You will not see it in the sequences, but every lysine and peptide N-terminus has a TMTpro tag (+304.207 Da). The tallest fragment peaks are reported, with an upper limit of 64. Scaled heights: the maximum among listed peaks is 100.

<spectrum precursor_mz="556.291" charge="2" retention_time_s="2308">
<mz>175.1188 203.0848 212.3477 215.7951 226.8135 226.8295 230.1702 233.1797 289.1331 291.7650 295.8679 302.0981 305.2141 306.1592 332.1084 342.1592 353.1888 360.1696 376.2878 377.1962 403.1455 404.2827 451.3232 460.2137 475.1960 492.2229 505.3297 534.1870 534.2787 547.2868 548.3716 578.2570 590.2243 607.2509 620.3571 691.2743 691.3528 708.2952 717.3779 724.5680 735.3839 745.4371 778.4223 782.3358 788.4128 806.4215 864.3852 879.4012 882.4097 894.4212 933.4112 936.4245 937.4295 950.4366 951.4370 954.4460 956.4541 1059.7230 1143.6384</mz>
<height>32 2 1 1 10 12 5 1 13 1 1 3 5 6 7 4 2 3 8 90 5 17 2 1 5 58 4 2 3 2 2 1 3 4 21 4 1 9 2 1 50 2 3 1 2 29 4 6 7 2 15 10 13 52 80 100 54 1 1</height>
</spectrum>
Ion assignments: 175.1188 y1+, 203.0848 AM internal, 289.1331 y2-NH3+, 302.0981 DDA internal, 305.2141 intact tag, 306.1592 y2+, 332.1084 TDD internal, 360.1696 y3-NH3+, 376.2878 a1+, 377.1962 y3+, 403.1455 TDDA internal, 404.2827 b1+, 475.1960 y4-NH3+, 492.2229 y4+, 505.3297 b2+, 547.2868 parent-H2O++, 590.2243 y5-NH3+, 607.2509 y5+, 620.3571 b3+, 691.2743 y6-NH3+, 708.2952 y6+, 717.3779 b4-H2O+, 735.3839 b4+, 778.4223 a5+, 788.4128 b5-H2O+, 806.4215 b5+
Peptide: VTDDAMR [99%]
PTMs: only the fixed ones | Calculated monoisotopic mass: 1110.5664 Da | Bond coverage: 6 of 6 | Organism: Bdellovibrio bacteriovorus | Measured neutral mass: 1110.567 Da | Order not fixed by the main ion series: none

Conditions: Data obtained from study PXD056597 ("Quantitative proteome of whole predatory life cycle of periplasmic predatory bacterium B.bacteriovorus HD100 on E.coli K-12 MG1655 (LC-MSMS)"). The sample under study is from Bdellovibrio bacteriovorus HD100. Recorded for this sample: strain: HD100 and K-12 MG1655; material: cell pellet; genotype: wild type; medium: Ca/HEPES buffer. The digest was prepared with trypsin. The data come from Orbitrap Fusion Lumos.